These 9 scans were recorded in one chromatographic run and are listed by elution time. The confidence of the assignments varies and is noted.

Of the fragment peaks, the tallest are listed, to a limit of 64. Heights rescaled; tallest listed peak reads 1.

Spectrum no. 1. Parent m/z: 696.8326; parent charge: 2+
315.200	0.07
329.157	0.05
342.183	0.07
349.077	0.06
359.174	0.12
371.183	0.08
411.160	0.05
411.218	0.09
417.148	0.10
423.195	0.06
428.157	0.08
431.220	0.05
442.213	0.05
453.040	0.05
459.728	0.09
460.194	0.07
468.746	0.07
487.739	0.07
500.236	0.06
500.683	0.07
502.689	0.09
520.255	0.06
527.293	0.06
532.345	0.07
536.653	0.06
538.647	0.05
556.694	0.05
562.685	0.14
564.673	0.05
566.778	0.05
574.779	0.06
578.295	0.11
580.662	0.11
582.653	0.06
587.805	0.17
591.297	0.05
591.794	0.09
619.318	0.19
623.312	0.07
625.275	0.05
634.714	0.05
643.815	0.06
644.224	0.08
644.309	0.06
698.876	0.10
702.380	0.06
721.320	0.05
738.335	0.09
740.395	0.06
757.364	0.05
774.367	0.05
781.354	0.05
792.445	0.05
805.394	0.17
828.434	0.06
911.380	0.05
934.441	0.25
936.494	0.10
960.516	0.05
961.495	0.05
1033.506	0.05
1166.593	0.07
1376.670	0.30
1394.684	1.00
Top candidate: GGSASVESVSGADAAK
Chance of being right: 0.80
Close rivals: none of these [0.20]
Annotation: 774.367 [b9], 805.394 [y9], 934.441 [y10], 1033.506 [y11]

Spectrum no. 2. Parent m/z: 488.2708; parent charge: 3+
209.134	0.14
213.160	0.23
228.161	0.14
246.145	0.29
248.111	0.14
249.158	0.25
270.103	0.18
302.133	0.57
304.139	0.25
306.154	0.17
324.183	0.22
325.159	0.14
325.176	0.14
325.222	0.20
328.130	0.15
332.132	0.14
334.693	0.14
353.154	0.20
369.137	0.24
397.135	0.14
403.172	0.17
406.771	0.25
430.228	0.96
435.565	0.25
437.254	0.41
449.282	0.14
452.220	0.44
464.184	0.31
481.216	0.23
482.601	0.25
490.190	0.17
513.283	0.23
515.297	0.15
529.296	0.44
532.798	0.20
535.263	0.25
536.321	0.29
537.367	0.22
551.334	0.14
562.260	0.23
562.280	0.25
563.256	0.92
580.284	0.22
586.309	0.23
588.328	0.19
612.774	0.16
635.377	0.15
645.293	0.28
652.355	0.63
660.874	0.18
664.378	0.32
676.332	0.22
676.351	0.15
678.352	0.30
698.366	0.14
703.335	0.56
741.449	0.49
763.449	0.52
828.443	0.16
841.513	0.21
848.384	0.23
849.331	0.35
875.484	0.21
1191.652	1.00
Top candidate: AAQGASHVIVVKPGE
Chance of being right: 0.85
Close rivals: none of these [0.15]
Backbone bonds with an ion: 5 of 14 | From protein: FeS assembly protein SufD (sufD, A0A0H3C7S9) | Position in protein: 88-102 | Specificity: one end was not made by the enzyme
Annotation: 302.133 [y3], 325.222 [VKP internal], 353.154 [GASH internal], 430.228 [y4], 482.601 [precursor-NH3+++], 529.296 [y5], 588.328 [y12-NH3++], 652.355 [y13-NH3++], 660.874 [y13++], 741.449 [y7]

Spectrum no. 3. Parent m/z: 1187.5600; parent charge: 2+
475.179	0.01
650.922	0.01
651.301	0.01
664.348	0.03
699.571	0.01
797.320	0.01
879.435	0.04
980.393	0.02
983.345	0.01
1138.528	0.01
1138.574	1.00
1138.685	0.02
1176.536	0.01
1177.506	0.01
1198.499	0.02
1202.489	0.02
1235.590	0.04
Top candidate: not identified

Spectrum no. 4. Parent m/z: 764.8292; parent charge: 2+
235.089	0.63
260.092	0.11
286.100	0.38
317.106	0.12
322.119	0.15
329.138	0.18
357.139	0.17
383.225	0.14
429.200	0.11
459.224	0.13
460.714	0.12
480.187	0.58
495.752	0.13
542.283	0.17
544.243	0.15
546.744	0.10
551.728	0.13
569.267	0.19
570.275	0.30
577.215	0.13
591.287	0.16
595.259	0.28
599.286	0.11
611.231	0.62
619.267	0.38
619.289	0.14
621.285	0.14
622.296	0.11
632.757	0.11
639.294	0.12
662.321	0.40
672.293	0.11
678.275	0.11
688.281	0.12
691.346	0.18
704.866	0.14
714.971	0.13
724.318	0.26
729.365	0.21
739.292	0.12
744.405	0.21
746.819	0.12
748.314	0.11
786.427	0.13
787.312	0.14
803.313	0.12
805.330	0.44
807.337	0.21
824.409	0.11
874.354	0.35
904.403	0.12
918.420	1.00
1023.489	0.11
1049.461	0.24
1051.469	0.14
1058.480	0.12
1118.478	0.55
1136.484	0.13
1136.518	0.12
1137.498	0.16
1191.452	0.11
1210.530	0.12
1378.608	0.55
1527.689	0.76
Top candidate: LDFDQADLMSASTD
Chance of being right: 0.99
Backbone bonds with an ion: 7 of 13 | From protein: Arginine N-succinyltransferase, beta chain (CCNA_01678, A0A0H3CA03) | Position in protein: 186-199 | Specificity: one end was not made by the enzyme
Annotation: 235.089 [y2], 322.119 [y3], 480.187 [y5], 611.231 [y6], 619.267 [b5], 672.293 [b6-H2O], 724.318 [y7], 787.312 [b7-H2O], 805.330 [b7], 918.420 [b8], 1049.461 [b9], 1118.478 [b10-H2O], 1136.484 [b10], 1378.608 [b13-NH3]

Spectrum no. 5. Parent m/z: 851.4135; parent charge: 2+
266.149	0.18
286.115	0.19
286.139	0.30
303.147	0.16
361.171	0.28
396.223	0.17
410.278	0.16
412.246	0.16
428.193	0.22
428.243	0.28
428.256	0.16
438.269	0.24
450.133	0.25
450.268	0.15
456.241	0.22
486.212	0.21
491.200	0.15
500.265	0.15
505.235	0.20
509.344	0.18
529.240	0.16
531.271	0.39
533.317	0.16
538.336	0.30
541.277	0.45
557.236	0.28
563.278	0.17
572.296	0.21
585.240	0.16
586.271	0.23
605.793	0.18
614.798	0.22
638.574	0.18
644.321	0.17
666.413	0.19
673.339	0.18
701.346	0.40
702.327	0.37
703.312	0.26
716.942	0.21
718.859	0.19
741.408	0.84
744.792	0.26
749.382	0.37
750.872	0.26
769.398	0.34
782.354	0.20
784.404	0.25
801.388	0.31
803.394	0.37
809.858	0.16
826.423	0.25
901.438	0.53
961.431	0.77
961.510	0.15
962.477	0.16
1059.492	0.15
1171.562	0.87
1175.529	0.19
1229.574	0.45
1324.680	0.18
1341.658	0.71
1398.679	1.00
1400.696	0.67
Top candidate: C[Carbamidomethyl]GIGGTGVVC[Carbamidomethyl]PIGLGVEG
Chance of being right: 0.85
Close rivals: none of these [0.15]
Backbone bonds with an ion: 6 of 17 | From protein: Peptide methionine sulfoxide reductase MsrA 1 (msrA1, Q9A9I6) | Position in protein: 200-217 | Specificity: one end was not made by the enzyme
Annotation: 286.139 [y3-H2O], 303.147 [a3], 361.171 [y4], 428.193 [C[Carbamidomethyl]PIG internal], 438.269 [PIGLG internal], 456.241 [y5-H2O], 531.271 [y6], 585.240 [b7-H2O], 702.327 [b8], 741.408 [y8], 801.388 [b9], 901.438 [y9], 961.431 [b10], 1171.562 [b12], 1341.658 [b14], 1398.679 [b15]

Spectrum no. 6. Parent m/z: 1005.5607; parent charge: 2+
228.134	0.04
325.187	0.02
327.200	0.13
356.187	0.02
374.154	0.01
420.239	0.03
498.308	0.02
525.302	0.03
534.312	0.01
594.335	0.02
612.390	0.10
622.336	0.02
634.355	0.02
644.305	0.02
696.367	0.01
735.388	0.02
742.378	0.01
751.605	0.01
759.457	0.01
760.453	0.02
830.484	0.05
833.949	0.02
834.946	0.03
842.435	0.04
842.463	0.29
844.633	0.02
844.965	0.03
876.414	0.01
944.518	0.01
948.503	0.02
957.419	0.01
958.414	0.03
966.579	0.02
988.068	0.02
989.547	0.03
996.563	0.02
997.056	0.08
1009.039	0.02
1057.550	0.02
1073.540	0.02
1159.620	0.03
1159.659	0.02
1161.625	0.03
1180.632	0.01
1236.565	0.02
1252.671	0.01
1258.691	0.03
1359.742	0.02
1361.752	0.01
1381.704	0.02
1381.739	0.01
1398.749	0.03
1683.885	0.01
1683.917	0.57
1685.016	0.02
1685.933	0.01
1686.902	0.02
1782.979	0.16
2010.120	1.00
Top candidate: NLVPVQTVNTNAFPVAGIR
Chance of being right: 0.99
Backbone bonds with an ion: 9 of 18 | From protein: TonB-dependent outer membrane receptor (CCNA_01034, A0A0H3C8G9) | Position in protein: 229-247 | Specificity: one end was not made by the enzyme
Annotation: 228.134 [b2], 325.187 [PVQ internal], 327.200 [b3], 498.308 [y5-NH3], 525.302 [PVQTV internal], 612.390 [y6], 634.355 [b6-NH3], 735.388 [y14-H2O++], 759.457 [y7], 830.484 [y8], 833.949 [y16-NH3++], 842.463 [y16++], 944.518 [y9], 948.503 [b9-NH3], 996.563 [precursor-H2O++], 997.056 [precursor-NH3++], 1159.620 [y11], 1180.632 [b11], 1258.691 [y12], 1359.742 [y13], 1381.704 [b13-NH3], 1398.749 [b13], 1683.917 [y16], 1782.979 [y17], 2010.120 [precursor]

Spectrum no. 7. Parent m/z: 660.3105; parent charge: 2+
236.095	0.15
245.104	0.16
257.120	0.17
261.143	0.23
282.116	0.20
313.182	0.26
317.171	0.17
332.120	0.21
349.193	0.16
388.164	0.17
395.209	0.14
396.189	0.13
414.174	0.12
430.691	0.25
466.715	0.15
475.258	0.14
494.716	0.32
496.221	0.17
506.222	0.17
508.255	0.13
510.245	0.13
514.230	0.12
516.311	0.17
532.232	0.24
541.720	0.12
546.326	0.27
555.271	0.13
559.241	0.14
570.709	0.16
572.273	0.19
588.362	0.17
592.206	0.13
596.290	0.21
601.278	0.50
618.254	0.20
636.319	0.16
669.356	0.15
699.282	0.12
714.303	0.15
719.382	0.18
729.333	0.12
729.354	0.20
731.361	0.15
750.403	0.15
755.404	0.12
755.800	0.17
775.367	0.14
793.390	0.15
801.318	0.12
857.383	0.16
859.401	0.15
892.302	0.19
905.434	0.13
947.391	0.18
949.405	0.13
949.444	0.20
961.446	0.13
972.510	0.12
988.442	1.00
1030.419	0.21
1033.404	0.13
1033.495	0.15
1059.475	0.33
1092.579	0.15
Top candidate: MLGPMAQMAGALE
Chance of being right: 0.60
Close rivals: none of these [0.40]
Annotation: 261.143 [y2], 601.278 [b6], 729.333 [b7], 988.442 [b10], 1059.475 [b11]

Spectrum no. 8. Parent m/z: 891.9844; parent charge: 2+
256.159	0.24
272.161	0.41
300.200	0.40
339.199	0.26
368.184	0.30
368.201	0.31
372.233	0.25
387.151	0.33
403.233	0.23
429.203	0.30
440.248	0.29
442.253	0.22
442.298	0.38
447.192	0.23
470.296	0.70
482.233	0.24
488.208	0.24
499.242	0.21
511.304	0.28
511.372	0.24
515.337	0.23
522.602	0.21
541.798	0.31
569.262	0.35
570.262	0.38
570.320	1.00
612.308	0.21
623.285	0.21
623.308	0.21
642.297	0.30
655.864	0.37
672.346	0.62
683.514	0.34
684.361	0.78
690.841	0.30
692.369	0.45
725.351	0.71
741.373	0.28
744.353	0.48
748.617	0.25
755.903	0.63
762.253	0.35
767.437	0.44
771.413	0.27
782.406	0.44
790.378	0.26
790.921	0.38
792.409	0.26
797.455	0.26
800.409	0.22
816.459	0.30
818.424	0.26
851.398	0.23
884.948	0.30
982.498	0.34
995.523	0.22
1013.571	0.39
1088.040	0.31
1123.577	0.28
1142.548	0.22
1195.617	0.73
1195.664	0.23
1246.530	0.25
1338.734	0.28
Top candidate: VSIAVSDLNLSNPAQAAL
Chance of being right: 0.85
Close rivals: none of these [0.15]
Backbone bonds with an ion: 5 of 17 | From protein: UrcA family protein (CCNA_03906, A0A0H3IFN4) | Position in protein: 37-54 | Specificity: one end was not made by the enzyme
Annotation: 429.203 [NLSN internal], 442.298 [a5], 470.296 [b5], 570.320 [y6], 672.346 [b7], 684.361 [y7], 767.437 [b8-H2O], 771.413 [y8], 995.523 [b10-NH3], 1195.617 [b12-H2O]

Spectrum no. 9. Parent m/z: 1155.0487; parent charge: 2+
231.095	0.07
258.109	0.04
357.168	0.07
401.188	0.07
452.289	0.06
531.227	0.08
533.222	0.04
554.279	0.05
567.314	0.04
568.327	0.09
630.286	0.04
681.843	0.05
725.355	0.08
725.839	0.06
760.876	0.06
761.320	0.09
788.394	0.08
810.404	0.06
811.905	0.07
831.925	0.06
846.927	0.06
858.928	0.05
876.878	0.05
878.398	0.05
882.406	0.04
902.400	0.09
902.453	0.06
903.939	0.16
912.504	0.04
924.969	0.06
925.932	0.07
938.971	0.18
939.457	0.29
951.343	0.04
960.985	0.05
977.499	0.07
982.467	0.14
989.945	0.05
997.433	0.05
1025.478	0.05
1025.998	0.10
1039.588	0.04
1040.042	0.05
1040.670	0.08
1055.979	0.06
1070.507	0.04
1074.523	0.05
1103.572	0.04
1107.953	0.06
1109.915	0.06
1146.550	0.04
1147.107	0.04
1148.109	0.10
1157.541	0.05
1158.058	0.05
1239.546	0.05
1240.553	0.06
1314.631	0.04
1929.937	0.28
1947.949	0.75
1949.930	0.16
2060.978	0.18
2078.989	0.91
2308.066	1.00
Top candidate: TVGDLMHGADELPLVAADAAMPD
Chance of being right: 0.45
Close rivals: none of these [0.55]
Annotation: 231.095 [y2], 258.109 [AAD internal], 567.314 [PLVAAD internal], 725.355 [b14++], 761.320 [y8], 810.404 [b16++], 882.406 [b9], 938.971 [b19++], 997.433 [b10], 1070.507 [y11], 1146.550 [precursor-NH3++], 1239.546 [b12], 1240.553 [b12 M+1], 1929.937 [b20-H2O], 1947.949 [b20], 2060.978 [b21-H2O], 2078.989 [b21]

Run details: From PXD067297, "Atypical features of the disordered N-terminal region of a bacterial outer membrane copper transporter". Organism: Caulobacter vibrioides NA1000. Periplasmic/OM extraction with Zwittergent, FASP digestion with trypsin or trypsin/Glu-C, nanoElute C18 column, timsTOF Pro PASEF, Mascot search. Experimental condition: strain: NA1000; medium: PYE. The digesting enzyme was trypsin. Which instrument? timsTOF Pro.